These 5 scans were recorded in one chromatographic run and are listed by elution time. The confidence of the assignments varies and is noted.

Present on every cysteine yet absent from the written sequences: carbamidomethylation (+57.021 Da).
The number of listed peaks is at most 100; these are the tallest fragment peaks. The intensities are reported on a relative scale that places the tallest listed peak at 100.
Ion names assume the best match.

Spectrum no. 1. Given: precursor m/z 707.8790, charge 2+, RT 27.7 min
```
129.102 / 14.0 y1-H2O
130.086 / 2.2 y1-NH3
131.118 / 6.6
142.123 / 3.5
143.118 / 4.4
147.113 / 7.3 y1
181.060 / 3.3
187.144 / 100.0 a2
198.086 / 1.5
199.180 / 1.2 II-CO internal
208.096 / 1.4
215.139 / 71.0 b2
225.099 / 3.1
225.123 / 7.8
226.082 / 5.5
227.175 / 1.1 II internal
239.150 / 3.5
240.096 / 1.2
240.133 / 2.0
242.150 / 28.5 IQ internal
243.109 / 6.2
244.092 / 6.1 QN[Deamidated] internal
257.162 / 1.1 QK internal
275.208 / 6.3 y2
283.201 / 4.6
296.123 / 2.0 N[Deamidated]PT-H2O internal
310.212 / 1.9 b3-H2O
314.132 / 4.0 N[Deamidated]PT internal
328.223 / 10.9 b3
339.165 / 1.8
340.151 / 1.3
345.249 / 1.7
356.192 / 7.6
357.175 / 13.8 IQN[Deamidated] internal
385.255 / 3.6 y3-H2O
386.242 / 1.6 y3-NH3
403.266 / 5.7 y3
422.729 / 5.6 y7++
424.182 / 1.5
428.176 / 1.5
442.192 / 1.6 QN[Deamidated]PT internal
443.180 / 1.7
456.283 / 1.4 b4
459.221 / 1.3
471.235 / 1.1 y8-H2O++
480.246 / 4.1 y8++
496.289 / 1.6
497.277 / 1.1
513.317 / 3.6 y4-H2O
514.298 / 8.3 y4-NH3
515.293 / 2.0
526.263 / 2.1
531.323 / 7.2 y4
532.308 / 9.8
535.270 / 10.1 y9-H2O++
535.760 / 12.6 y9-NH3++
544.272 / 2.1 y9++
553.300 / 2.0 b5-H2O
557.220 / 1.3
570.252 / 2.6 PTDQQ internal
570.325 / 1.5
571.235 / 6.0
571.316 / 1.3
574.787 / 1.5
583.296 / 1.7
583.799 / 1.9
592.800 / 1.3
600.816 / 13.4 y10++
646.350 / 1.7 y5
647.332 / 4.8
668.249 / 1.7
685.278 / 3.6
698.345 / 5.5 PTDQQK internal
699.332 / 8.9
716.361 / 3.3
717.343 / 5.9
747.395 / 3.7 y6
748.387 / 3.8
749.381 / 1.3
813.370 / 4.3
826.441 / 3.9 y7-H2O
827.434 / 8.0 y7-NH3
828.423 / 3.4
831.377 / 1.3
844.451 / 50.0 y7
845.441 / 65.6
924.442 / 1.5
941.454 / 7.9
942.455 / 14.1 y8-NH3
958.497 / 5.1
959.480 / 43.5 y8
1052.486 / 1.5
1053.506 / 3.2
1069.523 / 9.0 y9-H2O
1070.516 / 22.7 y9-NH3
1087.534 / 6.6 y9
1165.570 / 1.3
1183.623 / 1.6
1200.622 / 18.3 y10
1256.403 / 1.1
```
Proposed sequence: TIIQN[Deamidated]PTDQQKK [almost certain, 98%]

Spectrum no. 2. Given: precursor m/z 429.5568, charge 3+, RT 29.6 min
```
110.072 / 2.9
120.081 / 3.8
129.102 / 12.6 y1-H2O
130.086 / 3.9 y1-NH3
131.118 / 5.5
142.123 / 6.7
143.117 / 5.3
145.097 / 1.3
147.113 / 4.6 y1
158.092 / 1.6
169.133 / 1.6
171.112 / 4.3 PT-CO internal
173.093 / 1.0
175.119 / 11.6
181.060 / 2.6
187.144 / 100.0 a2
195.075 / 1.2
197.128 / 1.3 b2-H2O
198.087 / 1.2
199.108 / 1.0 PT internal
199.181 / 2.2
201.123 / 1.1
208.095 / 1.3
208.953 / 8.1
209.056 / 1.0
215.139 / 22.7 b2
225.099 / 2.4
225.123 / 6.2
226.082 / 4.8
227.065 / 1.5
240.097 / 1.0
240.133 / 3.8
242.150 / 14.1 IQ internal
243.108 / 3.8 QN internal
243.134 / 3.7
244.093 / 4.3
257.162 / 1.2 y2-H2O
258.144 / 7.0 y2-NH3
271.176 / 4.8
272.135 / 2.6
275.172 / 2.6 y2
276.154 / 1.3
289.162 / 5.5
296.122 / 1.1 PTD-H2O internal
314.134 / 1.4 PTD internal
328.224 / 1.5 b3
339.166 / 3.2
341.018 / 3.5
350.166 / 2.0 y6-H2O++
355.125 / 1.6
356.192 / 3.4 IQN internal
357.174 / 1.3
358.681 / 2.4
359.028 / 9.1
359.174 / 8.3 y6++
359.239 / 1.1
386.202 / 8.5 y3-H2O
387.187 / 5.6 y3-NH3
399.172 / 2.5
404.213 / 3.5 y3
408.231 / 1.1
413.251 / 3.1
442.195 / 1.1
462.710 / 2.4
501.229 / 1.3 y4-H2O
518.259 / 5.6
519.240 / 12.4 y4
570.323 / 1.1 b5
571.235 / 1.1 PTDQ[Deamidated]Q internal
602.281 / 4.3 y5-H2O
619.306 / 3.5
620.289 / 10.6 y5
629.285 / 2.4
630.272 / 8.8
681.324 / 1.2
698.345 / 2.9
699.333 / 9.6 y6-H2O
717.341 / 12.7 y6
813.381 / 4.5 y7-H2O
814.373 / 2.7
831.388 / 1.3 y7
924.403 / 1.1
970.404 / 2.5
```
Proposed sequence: TIIQNPTDQ[Deamidated]QK [more likely than not, 75%]; alternatively TIIQNPTDQQ[Deamidated]K [less likely, 25%]

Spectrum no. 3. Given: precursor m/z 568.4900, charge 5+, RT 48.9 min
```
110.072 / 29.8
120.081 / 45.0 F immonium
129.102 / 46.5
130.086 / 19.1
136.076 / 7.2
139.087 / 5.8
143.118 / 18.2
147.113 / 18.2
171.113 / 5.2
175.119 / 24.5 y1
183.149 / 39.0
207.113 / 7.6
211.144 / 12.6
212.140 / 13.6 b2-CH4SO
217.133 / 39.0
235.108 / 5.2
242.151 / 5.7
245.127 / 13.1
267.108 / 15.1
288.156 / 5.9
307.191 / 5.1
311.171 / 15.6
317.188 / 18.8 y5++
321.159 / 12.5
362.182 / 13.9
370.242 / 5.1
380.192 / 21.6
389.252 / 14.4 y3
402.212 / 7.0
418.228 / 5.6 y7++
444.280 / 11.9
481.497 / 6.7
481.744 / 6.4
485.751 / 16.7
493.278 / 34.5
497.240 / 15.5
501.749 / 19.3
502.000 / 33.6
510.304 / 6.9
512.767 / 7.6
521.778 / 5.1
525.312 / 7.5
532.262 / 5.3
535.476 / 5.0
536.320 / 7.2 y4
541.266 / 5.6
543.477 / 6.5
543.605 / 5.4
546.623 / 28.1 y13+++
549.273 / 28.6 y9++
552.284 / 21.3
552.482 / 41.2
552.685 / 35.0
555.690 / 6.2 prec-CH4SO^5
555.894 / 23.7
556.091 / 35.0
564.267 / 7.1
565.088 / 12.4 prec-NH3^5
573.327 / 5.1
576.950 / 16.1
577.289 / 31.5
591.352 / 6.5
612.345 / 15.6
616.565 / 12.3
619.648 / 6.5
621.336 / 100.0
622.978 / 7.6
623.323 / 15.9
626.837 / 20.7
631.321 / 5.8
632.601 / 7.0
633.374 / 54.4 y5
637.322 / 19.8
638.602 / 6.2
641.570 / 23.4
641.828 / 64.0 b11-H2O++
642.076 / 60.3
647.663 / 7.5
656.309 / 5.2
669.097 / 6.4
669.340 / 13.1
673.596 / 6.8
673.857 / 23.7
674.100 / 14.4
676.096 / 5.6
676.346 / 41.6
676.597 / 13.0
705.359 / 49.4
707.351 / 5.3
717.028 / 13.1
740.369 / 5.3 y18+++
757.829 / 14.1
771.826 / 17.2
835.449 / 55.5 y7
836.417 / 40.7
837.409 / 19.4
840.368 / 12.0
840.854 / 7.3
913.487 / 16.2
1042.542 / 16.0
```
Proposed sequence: M[Oxidation]KTSRAFFSEVERRFDAMPFTLR [highly likely, 85%]

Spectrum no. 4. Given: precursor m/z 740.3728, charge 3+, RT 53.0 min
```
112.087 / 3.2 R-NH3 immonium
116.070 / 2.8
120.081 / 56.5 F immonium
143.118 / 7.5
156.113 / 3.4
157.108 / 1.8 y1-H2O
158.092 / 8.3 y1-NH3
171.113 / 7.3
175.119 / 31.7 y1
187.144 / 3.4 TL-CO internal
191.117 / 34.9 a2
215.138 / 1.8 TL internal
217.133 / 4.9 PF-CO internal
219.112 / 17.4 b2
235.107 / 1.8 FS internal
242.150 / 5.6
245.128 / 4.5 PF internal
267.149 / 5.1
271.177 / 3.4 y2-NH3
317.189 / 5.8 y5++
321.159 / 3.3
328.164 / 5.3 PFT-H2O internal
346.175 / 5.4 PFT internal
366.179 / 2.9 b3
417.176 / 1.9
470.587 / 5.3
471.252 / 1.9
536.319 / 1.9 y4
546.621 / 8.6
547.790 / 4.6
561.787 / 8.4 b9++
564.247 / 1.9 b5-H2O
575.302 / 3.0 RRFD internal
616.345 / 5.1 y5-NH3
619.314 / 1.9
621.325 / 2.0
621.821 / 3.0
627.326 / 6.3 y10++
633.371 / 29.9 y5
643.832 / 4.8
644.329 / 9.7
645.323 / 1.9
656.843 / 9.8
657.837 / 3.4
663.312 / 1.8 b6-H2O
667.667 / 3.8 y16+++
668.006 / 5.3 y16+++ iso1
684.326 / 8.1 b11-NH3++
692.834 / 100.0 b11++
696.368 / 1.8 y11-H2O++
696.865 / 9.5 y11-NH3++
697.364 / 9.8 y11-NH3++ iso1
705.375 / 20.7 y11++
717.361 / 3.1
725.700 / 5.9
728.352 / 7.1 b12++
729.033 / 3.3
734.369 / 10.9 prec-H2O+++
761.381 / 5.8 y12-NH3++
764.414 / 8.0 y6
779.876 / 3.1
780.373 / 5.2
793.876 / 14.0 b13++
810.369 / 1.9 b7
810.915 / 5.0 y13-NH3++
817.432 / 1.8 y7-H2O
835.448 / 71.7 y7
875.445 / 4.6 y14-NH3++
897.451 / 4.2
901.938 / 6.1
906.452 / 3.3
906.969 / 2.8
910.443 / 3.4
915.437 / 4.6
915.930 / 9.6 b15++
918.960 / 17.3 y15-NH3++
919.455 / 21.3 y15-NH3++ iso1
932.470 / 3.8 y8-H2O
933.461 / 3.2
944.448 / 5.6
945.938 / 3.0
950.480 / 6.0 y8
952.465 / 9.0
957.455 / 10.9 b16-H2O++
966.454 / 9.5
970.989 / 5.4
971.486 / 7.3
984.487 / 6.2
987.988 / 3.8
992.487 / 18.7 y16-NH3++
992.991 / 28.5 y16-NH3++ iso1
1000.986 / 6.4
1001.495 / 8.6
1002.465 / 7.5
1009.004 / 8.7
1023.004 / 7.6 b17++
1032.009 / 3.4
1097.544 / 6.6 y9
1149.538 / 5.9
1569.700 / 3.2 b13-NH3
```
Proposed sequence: AFFSEVERRFDAMPFTLR [almost certain, 99%]

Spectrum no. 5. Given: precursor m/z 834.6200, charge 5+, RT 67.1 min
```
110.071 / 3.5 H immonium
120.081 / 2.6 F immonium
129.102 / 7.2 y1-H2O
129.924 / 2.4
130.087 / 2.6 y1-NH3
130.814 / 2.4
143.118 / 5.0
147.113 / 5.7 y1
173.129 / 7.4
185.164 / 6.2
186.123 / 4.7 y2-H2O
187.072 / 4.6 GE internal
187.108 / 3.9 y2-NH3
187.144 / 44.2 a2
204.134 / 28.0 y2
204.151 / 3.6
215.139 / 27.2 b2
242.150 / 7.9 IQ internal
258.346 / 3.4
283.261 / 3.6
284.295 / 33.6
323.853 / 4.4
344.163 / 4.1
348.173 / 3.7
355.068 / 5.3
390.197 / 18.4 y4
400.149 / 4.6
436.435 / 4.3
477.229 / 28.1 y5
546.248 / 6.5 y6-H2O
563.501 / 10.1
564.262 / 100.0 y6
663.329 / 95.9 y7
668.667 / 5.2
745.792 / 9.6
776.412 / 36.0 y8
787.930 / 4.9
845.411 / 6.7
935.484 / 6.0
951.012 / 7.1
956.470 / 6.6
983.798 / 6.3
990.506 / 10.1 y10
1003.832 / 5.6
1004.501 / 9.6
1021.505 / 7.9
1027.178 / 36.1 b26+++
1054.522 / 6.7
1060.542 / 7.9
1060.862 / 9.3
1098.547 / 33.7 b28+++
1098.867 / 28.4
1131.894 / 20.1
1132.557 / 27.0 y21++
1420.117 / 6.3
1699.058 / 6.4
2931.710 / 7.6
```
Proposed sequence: TIIQNPTDQQKKDHEKAEFEVHEVYAVDVLVSSGEGK isolated at M+1 [about even, 50%]; alternatively TIIQN[Deamidated]PTDQQKKDHEKAEFEVHEVYAVDVLVSSGEGK [less likely, 15%]; alternatively TIIQ[Deamidated]NPTDQQKKDHEKAEFEVHEVYAVDVLVSSGEGK [less likely, 10%]; alternatively TIIQNPTDQ[Deamidated]QKKDHEKAEFEVHEVYAVDVLVSSGEGK [less likely, 5%]

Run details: This sample is of Homo sapiens origin. The proteins underwent trypsin digestion. Fragmentation | HCD.